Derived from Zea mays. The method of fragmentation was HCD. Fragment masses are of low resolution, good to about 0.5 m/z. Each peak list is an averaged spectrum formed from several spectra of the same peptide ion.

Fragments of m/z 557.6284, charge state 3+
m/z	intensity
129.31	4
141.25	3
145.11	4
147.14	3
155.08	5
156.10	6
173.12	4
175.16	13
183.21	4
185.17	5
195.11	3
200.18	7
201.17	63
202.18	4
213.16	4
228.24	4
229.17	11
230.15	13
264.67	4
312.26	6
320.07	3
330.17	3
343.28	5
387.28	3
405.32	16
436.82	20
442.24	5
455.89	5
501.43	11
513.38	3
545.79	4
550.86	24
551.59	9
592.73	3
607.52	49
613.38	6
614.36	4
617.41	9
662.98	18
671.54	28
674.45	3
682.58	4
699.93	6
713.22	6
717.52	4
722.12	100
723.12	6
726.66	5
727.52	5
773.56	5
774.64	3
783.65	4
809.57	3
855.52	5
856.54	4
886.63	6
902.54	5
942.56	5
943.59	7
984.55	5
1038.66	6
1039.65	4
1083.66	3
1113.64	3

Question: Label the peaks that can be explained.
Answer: y1 = 175.16 | a2 = 201.17 | b2 = 229.17 | b3-H2O = 312.26 | b3 = 330.17 | y3 = 405.32 | y7 2+ = 436.82 | y8 2+ = 501.43 | y9 2+ = 550.86 | y10 2+ = 607.52 | y5 = 617.41 | y11 2+ = 671.54 | y12 2+ = 722.12 | y6 = 773.56 | y6 isotope = 774.64

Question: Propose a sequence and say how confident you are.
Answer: DITQLVEVRPDTER, firm

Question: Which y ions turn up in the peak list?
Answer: y1, y3, y5, y6, y7, y8, y9, y10, y11 and y12.